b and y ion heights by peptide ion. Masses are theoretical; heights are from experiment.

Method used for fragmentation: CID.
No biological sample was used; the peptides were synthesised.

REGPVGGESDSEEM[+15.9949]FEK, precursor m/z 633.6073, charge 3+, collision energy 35
(276.16,5) y2 | (286.15,2) b2 | (327.17,2) b7²⁺ | (343.17,2) b3 | (391.69,16) b8²⁺ | (414.68,2) y6²⁺ |
(423.22,14) y3 | (435.21,21) b9²⁺ | (440.23,2) b4 | (458.19,13) y7²⁺ | (492.72,22) b10²⁺ | (515.71,5) y8²⁺ |
(536.24,15) b11²⁺ | (539.29,30) b5 | (559.22,15) y9²⁺ | (570.26,13) y4 | (596.32,10) b6 | (600.76,21) b12²⁺ |
(623.74,4) y10²⁺ | (652.25,5) y11²⁺ | (653.34,11) b7 | (665.28,20) b13²⁺ | (680.76,16) y12²⁺ | (699.30,30) y5 |
(730.30,6) y13²⁺ | (738.80,25) b14²⁺ | (782.38,26) b8 | (807.34,2) y15²⁺ | (812.33,20) b15²⁺ | (828.34,18) y6 |
(869.41,15) b9 | (871.86,1) y16²⁺ | (876.85,100) b16²⁺ | (915.38,23) y7 | (984.44,7) b10 | (1030.40,14) y8 |
(1071.47,1) b11 | (1117.44,9) y9

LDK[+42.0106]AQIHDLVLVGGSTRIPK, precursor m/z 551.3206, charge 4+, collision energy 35
(229.12,6) b2 | (244.17,5) y2 | (351.22,2) y6²⁺ | (357.25,2) y3 | (379.73,2) y7²⁺ | (399.22,10) b3 |
(408.24,12) y8²⁺ | (424.73,5) b7²⁺ | (452.27,2) y13³⁺ | (457.77,10) y9²⁺ | (470.26,2) b4 | (482.25,6) b8²⁺ |
(497.96,9) y14³⁺ | (501.28,1) b14³⁺ | (513.35,2) y4 | (514.32,11) y10²⁺ | (530.29,4) b15³⁺ | (535.65,11) y15³⁺ |
(538.79,8) b9²⁺ | (563.85,5) y11²⁺ | (578.34,3) y16³⁺ | (588.32,13) b10²⁺ | (598.32,3) b5 | (602.02,43) y17³⁺ |
(614.40,2) y5 | (616.01,2) b17³⁺ | (620.39,8) y12²⁺ | (644.87,5) b11²⁺ | (653.71,1) b18³⁺ | (658.72,100) y18³⁺ |
(677.91,15) y13²⁺ | (694.40,2) b12²⁺ | (697.06,88) y19³⁺ | (701.43,2) y6 | (711.40,2) b6 | (746.44,8) y14²⁺ |
(758.45,5) y7 | (802.98,7) y15²⁺ | (815.47,13) y8 | (848.46,1) b7 | (867.01,5) y16²⁺ | (902.53,6) y17²⁺ |
(914.54,4) y9 | (923.51,5) b17²⁺ | (963.49,1) b8 | (1027.63,1) y10 | (1175.64,3) b10

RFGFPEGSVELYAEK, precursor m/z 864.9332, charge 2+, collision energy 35
(276.16,5) y2 | (304.18,3) b2 | (347.19,30) y3 | (361.20,3) b3 | (439.71,2) b8²⁺ | (469.75,1) y8²⁺ |
(489.25,2) b9²⁺ | (508.27,24) b4 | (510.26,38) y4 | (553.77,6) b10²⁺ | (605.32,5) b5 | (610.31,29) b11²⁺ |
(611.30,5) y11²⁺ | (623.34,37) y5 | (691.84,18) b12²⁺ | (713.35,10) y13²⁺ | (727.36,6) b13²⁺ | (734.36,51) b6 |
(752.38,17) y6 | (786.88,1) y14²⁺ | (791.38,20) b7 | (851.45,8) y7 | (878.42,7) b8 | (938.48,4) y8 |
(977.48,29) b9 | (995.50,28) y9 | (1106.53,100) b10 | (1124.55,3) y10 | (1219.61,91) b11 | (1221.60,26) y11 |
(1368.67,2) y12 | (1382.67,69) b12 | (1425.69,12) y13 | (1453.71,57) b13 | (1572.76,7) y14 | (1582.75,62) b14

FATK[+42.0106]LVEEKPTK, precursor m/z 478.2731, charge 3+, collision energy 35
(219.11,7) b2 | (301.68,2) y5²⁺ | (345.21,1) y3 | (366.20,1) y6²⁺ | (415.73,2) y7²⁺ | (472.28,100) y8²⁺ |
(473.31,1) y4 | (557.33,7) y9²⁺ | (602.35,1) y5 | (603.35,3) b5 | (607.85,77) y10²⁺ | (643.37,19) y11²⁺ |
(731.39,3) y6

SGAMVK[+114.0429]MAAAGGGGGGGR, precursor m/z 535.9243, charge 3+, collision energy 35
(216.10,4) b3 | (232.14,1) y2 | (259.13,2) y7²⁺ | (287.64,4) y8²⁺ | (289.16,4) y3 | (323.16,9) y9²⁺ |
(344.68,2) b6²⁺ | (346.18,10) y4 | (347.14,10) b4 | (358.68,10) y10²⁺ | (394.19,5) y11²⁺ | (403.20,18) y5 |
(445.71,4) b8²⁺ | (446.21,37) b5 | (460.23,32) y6 | (481.23,8) b9²⁺ | (517.25,100) y7 | (545.26,6) b11²⁺ |
(574.27,81) y8 | (580.78,20) y13²⁺ | (602.28,13) b13²⁺ | (630.79,27) b14²⁺ | (645.31,17) y9 | (659.31,8) b15²⁺ |
(687.82,2) b16²⁺ | (688.34,11) b6 | (695.84,12) y15²⁺ | (716.34,6) y10 | (731.36,7) y16²⁺ | (759.87,2) y17²⁺ |
(787.38,1) y11 | (819.39,2) b7 | (890.42,4) b8 | (961.46,4) b9 | (1032.50,2) b10